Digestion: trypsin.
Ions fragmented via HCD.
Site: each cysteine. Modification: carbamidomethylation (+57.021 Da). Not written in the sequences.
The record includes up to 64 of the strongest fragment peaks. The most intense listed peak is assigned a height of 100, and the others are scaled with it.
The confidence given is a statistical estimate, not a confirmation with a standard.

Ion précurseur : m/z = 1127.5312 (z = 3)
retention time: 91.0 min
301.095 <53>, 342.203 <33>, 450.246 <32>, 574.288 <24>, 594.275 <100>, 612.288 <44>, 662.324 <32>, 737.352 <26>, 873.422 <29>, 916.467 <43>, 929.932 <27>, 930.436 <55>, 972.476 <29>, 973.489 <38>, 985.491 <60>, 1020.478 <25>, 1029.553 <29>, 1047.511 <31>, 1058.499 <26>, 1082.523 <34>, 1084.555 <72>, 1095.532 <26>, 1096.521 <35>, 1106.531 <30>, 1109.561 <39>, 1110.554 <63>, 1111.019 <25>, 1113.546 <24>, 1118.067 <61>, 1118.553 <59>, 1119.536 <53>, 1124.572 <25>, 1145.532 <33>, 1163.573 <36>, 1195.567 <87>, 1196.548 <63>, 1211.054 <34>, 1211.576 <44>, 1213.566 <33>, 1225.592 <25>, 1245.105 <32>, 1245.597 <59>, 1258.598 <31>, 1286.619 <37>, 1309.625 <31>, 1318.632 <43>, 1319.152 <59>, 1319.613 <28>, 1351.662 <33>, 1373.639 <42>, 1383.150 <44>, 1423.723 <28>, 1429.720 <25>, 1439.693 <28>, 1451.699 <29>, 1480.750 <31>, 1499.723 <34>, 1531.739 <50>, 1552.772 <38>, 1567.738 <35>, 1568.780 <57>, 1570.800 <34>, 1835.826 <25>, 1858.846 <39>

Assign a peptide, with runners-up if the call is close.
ASCPSLEFVGLM[+15.9949]TIGSFGHDLSQGPNPDFQR (prob. 99%)

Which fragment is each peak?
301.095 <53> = b3-18, 342.203 <33> = none, 450.246 <32> = y3, 574.288 <24> = int(PSLEF), 594.275 <100> = none, 612.288 <44> = none, 662.324 <32> = y5, 737.352 <26> = none, 873.422 <29> = y7, 916.467 <43> = none, 929.932 <27> = y17(2+), 930.436 <55> = y8, 972.476 <29> = none, 973.489 <38> = none, 985.491 <60> = none, 1020.478 <25> = none, 1029.553 <29> = none, 1047.511 <31> = none, 1058.499 <26> = y9, 1082.523 <34> = none, 1084.555 <72> = none, 1095.532 <26> = none, 1096.521 <35> = none, 1106.531 <30> = none, 1109.561 <39> = none, 1110.554 <63> = none, 1111.019 <25> = none, 1113.546 <24> = none, 1118.067 <61> = none, 1118.553 <59> = none, 1119.536 <53> = none, 1124.572 <25> = none, 1145.532 <33> = y10, 1163.573 <36> = none, 1195.567 <87> = y22(2+), 1196.548 <63> = none, 1211.054 <34> = none, 1211.576 <44> = none, 1213.566 <33> = none, 1225.592 <25> = none, 1245.105 <32> = y23(2+), 1245.597 <59> = y23(2+) isotope, 1258.598 <31> = none, 1286.619 <37> = none, 1309.625 <31> = y24-18(2+), 1318.632 <43> = y24(2+), 1319.152 <59> = none, 1319.613 <28> = none, 1351.662 <33> = none, 1373.639 <42> = y12, 1383.150 <44> = y25(2+), 1423.723 <28> = none, 1429.720 <25> = none, 1439.693 <28> = y26(2+), 1451.699 <29> = none, 1480.750 <31> = none, 1499.723 <34> = none, 1531.739 <50> = y28(2+), 1552.772 <38> = none, 1567.738 <35> = y14, 1568.780 <57> = none, 1570.800 <34> = none, 1835.826 <25> = none, 1858.846 <39> = y17

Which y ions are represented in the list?
y3, y5, y7, y8, y9, y10, y12, y14, y17, y22, y23, y24, y25, y26 and y28.